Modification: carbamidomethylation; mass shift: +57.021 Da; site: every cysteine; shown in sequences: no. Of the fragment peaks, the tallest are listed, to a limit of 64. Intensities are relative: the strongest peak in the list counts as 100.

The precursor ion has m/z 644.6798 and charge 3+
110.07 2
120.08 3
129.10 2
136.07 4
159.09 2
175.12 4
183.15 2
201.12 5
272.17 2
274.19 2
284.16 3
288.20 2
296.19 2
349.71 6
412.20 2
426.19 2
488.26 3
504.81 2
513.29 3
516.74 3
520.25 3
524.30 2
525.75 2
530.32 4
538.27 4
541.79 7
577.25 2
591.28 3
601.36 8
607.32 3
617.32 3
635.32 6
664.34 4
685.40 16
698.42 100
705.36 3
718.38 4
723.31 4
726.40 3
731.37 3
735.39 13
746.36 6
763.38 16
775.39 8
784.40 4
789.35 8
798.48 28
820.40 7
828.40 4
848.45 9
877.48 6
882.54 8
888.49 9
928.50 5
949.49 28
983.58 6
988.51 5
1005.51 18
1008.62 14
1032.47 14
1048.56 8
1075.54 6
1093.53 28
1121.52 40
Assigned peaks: 175.12: y1; 288.20: y2; 530.32: y4; 601.36: y5; 698.42: y6; 349.71: y6++; 882.54: y8; 983.58: y9; 488.26: b4; 635.32: b5; 763.38: b6; 820.40: b7; 525.75: b9++; 1121.52: b10; 513.29: y4-NH3; 617.32: b5-H2O; 746.36: b6-NH3; 1032.47: b9-H2O; 516.74: b9-H2O++; 735.39: a6; 1093.53: a10; 520.25: int. PFFQ; 524.30: int. PALEL; 120.08: imm. F
Putative peptide: SRPFFQGETALPALELR, probability 0.99
Modified residues: none
Calculated mass: 1931.0265 Da
Explained intensity: 54%
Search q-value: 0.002
Source protein: glucose-1-phosphate adenylyltransferase (PPAR00522_LOCUS6179, A0A6U0V060)
Precursor neutral mass: 1931.018 Da
Cleavage: one end was not made by the enzyme
Order not fixed by the main ion series: S1-F4, L14-E15

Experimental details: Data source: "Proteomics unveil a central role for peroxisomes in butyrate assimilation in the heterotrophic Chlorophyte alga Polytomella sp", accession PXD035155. Organism: Polytomella sp. SAG 198.80. The peptides result from digestion with trypsin. The mass spectrometer was Q Exactive HF.